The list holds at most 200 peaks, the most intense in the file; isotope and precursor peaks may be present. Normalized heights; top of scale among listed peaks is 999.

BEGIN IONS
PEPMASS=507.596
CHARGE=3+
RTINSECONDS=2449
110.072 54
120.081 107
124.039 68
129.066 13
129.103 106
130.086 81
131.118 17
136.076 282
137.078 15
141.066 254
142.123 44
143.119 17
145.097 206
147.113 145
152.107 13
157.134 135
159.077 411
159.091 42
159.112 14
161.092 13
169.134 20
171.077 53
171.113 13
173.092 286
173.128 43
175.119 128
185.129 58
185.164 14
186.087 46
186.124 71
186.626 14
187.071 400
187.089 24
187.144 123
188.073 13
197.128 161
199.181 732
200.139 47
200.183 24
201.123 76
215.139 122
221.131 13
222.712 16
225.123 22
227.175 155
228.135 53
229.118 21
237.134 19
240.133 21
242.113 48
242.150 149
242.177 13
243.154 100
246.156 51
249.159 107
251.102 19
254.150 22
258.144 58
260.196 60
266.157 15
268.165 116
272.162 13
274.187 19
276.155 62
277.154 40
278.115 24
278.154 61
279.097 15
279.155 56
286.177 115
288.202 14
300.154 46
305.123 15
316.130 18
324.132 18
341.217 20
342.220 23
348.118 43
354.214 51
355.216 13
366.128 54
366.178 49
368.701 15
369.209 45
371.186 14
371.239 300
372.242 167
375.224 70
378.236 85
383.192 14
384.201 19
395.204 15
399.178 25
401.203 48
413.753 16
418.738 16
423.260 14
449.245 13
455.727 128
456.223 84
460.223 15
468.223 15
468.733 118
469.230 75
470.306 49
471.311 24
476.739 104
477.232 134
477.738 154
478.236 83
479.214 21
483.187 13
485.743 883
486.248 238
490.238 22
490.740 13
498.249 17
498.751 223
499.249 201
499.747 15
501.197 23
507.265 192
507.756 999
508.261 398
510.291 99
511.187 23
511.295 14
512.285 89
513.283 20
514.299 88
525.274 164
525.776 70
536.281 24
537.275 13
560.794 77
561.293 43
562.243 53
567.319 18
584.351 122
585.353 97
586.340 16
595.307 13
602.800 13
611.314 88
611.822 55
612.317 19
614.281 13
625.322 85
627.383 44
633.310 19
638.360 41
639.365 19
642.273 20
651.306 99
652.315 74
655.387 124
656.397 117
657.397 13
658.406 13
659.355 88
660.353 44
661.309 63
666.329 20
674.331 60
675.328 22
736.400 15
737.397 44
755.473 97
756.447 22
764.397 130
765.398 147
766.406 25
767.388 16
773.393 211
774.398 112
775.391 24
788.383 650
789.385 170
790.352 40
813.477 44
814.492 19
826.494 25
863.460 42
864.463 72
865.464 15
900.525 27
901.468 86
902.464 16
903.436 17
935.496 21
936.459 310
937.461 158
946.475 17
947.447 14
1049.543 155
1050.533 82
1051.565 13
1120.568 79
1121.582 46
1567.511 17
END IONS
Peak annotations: 147.113: y1; 276.155: y2; 375.224: y3; 512.285: y4; 659.355: y5; 773.393: y6; 936.459: y7; 468.733: y7^2; 1049.543: y8; 525.274: y8^2; 1120.568: y9; 560.794: y9^2; 611.314: y10^2; 187.071: b2; 300.154: b3; 401.203: b4; 129.103: y1-H2O; 130.086: y1-NH3; 258.144: y2-H2O; 460.223: y7-NH3^2; 602.800: y10-NH3^2; 383.192: b4-H2O; 567.319: b6-H2O; 159.077: a2; 272.162: a3; 268.165: internal-ITA-H2O; 286.177: internal-ITA; 366.178: internal-HVE; 384.201: internal-FHV; 399.178: internal-NFH; 498.249: internal-NFHV; 562.243: internal-YNFH; 110.072: imm. H; 120.081: imm. F; 136.076: imm. Y; 137.078: imm. Y 13C; 188.073: b2 13C; 469.230: y7^2 13C; 525.776: y8^2 13C; 561.293: y9^2 13C; 660.353: y5 13C; 774.398: y6 13C; 937.461: y7 13C
Candidate: GEITALYNFHVEK
Reliability: 99%
Alternatives: none in contention
PTMs: none
Calculated mass: 1519.7671 Da
Matched intensity: 26%
Bonds covered: 11 of 12
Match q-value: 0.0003
From protein: Aminomethyltransferase (PSYICH_LOCUS4808, A0A9P0CNX5)
Species: Psylliodes chrysocephalus
Residues the ladder does not order: G1-E2
Apparently also in the isolation window: VADHIDLVANVPVR [z=3] - 171.113: b2; 175.119: y1; 274.187: y2; 371.239: y3; 470.306: y4; 536.281: b5; 584.351: y5; 651.306: b6; 655.387: y6; 764.397: b7; 863.460: b8

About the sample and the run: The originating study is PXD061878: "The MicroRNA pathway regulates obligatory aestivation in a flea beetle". The sample was sourced from Psylliodes chrysocephalus. Protease used: trypsin. Instrument and fragmentation method: Q Exactive, HCD.